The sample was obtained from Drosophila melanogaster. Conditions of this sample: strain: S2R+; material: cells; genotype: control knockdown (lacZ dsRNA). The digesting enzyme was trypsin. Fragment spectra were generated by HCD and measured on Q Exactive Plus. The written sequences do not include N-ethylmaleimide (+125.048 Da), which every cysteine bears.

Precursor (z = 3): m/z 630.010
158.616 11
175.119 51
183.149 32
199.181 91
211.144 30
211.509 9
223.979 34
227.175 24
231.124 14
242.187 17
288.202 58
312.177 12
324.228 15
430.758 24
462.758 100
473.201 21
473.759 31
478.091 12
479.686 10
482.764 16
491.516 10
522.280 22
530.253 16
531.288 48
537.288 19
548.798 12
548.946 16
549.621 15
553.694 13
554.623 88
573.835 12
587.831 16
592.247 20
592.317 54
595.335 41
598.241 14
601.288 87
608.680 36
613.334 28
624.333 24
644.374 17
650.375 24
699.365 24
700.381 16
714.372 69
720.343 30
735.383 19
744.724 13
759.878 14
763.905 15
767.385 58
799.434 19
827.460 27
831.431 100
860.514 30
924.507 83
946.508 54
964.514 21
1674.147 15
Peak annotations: y1 +R 175.12; y2 +H 312.18; y4 +AM[Oxidation] 530.25; y5 +A 601.29; y6 +I 714.37; y8 +PL 924.51; y8++ 462.76; y10++ +KH 595.34; y13++ +NDD 767.39; y14++ +K 831.43; y14+++ 554.62; y15+++ +I 592.32; b2 +LI 227.18; b6 699.37; b7 +K 827.46; b8 +H 964.51; b8++ 482.76; b9++ +P 531.29; b10++ +L 587.83; b11++ +I 644.37; y5-CH4SO 537.29; y6-CH4SO 650.38; y8-CH4SO 860.51; y8-CH4SO++ 430.76; y13-CH4SO++ 735.38; y14-CH4SO++ 799.43; b8-H2O 946.51; b8-H2O++ 473.76; b9-H2O++ 522.28; a2 199.18; precursor-CH4SO+++ 608.68; precursor-NH3+++ 624.33; PL-CO internal 183.15; PL internal 211.14; IK internal 242.19; PLI internal 324.23; KNDD internal 473.20; PLIAAM[Oxidation] internal 613.33
First choice: LIKNDDKHPLIAAM[Oxidation]HR
Posterior probability: 0.99
Molecular formula: C82H138N26O23S
Calculated mass: 1887.0149 Da
Intensity explained: 80%
Bond coverage: 12 of 15
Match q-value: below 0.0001
Precursor neutral mass: 1887.008 Da